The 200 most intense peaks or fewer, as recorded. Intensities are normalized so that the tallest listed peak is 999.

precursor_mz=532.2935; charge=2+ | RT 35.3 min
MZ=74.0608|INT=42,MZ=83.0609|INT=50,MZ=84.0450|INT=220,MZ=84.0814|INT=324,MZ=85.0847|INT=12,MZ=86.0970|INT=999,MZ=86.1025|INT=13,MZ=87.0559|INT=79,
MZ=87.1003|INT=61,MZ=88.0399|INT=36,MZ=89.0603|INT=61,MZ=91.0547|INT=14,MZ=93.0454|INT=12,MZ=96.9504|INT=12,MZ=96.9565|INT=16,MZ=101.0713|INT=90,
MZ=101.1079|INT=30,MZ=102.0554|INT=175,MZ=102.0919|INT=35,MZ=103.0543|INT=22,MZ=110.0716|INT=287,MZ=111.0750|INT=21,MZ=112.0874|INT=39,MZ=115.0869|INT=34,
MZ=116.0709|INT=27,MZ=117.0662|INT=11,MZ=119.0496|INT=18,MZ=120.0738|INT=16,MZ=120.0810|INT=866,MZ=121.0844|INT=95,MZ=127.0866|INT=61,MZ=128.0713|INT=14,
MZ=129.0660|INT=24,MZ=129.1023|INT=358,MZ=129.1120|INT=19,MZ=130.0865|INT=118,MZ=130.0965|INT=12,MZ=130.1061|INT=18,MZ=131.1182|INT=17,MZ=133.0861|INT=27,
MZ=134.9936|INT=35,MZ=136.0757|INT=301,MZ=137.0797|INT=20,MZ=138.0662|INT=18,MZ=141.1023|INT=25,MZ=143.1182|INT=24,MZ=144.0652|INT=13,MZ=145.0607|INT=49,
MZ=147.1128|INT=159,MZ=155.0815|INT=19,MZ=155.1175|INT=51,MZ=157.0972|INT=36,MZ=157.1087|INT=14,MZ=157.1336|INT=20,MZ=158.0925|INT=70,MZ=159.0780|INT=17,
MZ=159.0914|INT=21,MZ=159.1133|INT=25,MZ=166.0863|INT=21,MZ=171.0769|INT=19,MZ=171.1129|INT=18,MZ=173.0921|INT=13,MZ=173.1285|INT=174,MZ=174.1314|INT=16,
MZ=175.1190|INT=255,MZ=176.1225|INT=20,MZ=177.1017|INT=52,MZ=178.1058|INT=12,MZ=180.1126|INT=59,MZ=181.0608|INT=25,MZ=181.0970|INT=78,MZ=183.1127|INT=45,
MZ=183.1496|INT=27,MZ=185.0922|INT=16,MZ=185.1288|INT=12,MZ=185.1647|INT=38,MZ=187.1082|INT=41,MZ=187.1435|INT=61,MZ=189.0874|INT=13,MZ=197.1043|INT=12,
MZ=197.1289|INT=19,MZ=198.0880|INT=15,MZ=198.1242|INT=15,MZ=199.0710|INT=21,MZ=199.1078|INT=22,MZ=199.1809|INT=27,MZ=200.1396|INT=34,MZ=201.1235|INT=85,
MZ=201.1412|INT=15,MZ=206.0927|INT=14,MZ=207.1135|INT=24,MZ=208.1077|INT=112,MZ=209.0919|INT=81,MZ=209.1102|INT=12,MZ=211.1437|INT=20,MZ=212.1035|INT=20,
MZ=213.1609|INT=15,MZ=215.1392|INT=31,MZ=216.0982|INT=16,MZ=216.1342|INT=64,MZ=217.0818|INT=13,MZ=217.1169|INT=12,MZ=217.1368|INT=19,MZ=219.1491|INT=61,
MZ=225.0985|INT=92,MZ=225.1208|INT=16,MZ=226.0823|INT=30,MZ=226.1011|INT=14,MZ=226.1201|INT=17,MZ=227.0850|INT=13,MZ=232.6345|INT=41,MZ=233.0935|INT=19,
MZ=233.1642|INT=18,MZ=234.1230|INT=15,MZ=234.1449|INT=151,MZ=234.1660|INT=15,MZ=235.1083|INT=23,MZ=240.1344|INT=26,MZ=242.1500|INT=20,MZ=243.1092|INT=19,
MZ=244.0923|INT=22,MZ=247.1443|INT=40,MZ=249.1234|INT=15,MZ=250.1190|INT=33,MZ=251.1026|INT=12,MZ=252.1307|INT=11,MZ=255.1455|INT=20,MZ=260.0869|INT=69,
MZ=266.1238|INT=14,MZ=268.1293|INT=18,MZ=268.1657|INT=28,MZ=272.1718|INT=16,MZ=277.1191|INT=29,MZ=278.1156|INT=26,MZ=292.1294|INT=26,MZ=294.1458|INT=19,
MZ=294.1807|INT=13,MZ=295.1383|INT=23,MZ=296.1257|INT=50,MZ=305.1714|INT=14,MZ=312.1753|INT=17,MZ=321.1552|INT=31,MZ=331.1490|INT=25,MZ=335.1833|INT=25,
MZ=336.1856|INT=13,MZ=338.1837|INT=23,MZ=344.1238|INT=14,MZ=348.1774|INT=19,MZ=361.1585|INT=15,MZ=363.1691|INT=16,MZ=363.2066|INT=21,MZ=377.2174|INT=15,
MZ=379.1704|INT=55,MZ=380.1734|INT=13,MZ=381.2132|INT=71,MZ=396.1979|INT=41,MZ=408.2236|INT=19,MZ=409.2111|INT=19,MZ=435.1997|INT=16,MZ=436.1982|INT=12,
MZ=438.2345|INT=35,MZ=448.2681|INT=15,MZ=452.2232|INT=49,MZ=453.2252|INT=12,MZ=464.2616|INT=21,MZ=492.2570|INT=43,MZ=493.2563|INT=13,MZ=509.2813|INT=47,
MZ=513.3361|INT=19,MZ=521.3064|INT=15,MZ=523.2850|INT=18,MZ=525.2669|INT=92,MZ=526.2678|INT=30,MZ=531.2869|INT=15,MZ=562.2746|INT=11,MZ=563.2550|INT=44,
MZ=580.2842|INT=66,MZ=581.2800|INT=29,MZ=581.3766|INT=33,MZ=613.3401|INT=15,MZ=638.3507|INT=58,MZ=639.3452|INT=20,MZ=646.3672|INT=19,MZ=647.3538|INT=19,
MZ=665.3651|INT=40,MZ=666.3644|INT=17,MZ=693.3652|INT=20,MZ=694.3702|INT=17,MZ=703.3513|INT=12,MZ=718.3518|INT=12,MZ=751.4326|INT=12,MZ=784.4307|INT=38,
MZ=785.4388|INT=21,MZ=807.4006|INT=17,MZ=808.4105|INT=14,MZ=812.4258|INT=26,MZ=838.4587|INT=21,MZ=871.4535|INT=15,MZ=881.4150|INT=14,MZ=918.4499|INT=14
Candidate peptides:
#1 QPSLLSGFSK	about even
#2 QPSILSGFSK	about even
Fragment assignments under the best match: imm. L/I (86.10), imm. F (120.08), y1-18 (129.10), imm. K-17 (84.08), imm. Q-17 (84.05), y1 (147.11), y2 (234.14), y1-17 (130.09), b2-18 (208.11), imm. F iso1 (121.08), y5 (525.27), a1 (101.07), b2-17 (209.09), y3 (381.21), y2-18 (216.13), imm. L/I iso1 (87.10), y6 (638.35), b3-17 (296.13), b7-18 (665.37), y4 (438.23), imm. K (101.11), y5 iso1 (526.27), int SGF (292.13), b8-18 (812.43), b3-18 (295.14), y8 (838.46), y3-18 (363.21), b4-18 (408.22), b4-17 (409.21), y2-18 iso1 (217.14), precursor-18^2 (523.29), b2 (226.12), b7-18 iso1 (666.36), b5-18 (521.31), a2 (198.12), imm. K-17 iso1 (85.08), b2-18 iso1 (209.11), y7 (751.43), y2-17 (217.12)

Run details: Proteolytic enzyme: trypsin. Frag. method: HCD.